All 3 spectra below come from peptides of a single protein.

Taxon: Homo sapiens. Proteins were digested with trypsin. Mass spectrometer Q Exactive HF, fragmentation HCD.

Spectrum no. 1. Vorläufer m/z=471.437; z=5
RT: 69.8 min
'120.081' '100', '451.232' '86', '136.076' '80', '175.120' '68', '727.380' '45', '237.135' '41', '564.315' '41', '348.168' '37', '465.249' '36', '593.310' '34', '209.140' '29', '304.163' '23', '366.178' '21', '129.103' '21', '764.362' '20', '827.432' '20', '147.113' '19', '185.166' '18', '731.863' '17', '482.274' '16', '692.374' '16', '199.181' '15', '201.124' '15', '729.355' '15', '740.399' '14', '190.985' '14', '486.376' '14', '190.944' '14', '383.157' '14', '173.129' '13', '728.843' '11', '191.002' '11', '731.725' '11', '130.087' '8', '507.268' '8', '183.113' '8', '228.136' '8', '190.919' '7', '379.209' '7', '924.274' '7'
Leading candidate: HVEVQVFGDHHGNAVYLFER 0.99
Fragment assignments: {"175.12": "y1", "304.16": "y2", "451.23": "y3", "564.32": "y4", "727.38": "y5", "729.36": "y12(2+)", "237.14": "b2", "366.18": "b3", "465.25": "b4", "593.31": "b5", "692.37": "b6", "728.84": "b13(2+)", "764.36": "b14(2+)", "348.17": "b3-H2O", "209.14": "a2", "228.14": "int. VQ", "120.08": "imm. F", "136.08": "imm. Y"}

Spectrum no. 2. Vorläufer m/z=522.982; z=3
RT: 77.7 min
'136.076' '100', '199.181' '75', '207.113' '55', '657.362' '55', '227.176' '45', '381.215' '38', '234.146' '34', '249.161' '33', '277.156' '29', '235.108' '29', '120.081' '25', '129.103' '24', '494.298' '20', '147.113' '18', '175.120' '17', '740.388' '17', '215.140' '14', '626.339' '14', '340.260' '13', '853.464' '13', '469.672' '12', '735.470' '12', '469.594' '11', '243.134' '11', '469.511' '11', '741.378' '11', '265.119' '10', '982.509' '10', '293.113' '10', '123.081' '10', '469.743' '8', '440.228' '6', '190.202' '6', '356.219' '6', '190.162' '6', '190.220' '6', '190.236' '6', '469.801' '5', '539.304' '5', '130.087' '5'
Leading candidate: LIILENTIYLFSK 0.90
Fragment assignments: {"147.11": "y1", "234.15": "y2", "381.22": "y3", "494.30": "y4", "657.36": "y5", "227.18": "b2", "340.26": "b3", "129.10": "y1-H2O", "130.09": "y1-NH3", "199.18": "a2", "215.14": "int. TI", "243.13": "int. LE", "249.16": "int. IY-CO", "277.16": "int. IY", "356.22": "int. ILE", "120.08": "imm. F", "136.08": "imm. Y"}
Likely also present: AYIAYELNSVQHR, charge 3, m/z 521.94; its peaks: y1 175.12, b2 235.11, y4 539.30, y5 626.34, y7 853.46, y8 982.51

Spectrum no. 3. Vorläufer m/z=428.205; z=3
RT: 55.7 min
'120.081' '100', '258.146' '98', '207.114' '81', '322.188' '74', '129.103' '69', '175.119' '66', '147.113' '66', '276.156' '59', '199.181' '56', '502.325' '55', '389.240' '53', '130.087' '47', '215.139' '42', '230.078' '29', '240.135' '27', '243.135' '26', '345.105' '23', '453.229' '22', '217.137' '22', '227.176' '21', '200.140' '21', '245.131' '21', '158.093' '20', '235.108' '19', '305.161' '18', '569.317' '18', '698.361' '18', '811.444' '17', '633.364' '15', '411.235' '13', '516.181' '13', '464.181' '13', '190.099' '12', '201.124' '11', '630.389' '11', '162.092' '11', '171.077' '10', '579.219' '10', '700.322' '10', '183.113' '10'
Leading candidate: SFNDDAMLIEK 0.99
Fragment assignments: {"147.11": "y1", "276.16": "y2", "389.24": "y3", "502.33": "y4", "633.36": "y5", "235.11": "b2", "464.18": "b4", "129.10": "y1-H2O", "130.09": "y1-NH3", "258.15": "y2-H2O", "207.11": "a2", "199.18": "int. LI-CO", "215.14": "int. IE-CO", "217.14": "int. ML-CO", "227.18": "int. LI", "230.08": "int. ND", "243.14": "int. IE", "245.13": "int. ML", "345.11": "int. NDD", "120.08": "imm. F"}

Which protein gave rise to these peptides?
Methylcrotonoyl-CoA carboxylase subunit alpha, mitochondrial (MCCC1, Q96RQ3).

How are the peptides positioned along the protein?
SFNDDAMLIEK (238-248), HVEVQVFGDHHGNAVYLFER (255-274), LIILENTIYLFSK (611-623).

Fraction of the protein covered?
A total of 44 of 725 residues (6%).